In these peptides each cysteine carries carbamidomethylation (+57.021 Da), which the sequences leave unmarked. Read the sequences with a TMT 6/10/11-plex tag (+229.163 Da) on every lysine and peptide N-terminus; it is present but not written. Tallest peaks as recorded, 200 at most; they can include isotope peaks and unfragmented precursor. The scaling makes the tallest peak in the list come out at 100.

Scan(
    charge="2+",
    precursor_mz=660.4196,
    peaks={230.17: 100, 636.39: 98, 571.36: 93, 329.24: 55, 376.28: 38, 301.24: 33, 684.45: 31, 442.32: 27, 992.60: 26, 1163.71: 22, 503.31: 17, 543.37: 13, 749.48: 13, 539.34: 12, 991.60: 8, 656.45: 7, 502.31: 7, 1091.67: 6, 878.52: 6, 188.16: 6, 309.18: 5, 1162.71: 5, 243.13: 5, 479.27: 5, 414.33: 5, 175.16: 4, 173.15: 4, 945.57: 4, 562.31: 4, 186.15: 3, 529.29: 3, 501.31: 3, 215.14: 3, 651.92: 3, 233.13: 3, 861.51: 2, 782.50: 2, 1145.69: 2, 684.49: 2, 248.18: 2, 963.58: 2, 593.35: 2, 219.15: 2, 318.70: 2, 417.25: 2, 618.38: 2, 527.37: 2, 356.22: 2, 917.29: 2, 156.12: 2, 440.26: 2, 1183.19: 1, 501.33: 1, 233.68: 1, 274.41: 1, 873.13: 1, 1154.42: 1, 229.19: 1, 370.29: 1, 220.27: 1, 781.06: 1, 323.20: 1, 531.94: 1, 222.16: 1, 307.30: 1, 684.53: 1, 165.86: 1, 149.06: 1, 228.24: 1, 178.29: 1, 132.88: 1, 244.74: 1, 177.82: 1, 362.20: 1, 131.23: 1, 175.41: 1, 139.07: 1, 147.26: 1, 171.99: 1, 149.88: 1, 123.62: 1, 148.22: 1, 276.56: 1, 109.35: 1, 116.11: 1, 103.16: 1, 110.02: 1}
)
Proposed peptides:
1. VIEIPYK (more likely than not)
2. IVEIPYK (less likely)
Annotation (first sequence):
mz,ion
376.28,y1
539.34,y2
636.39,y3
749.48,y4
878.52,y5
991.60,y6
329.24,b1
442.32,b2
571.36,b3
684.45,b4
618.38,y3-H2O
301.24,a1
414.33,a2
543.37,a3
656.45,a4
215.14,internal-IE-CO
243.13,internal-IE
356.22,internal-IEI
230.17,intact tag

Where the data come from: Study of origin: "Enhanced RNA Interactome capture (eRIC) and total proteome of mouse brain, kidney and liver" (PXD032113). Source organism: Mus musculus. Sample conditions: strain: C57BL/6J; genotype: wild type. Digest: trypsin. Instrument = Orbitrap Fusion Lumos.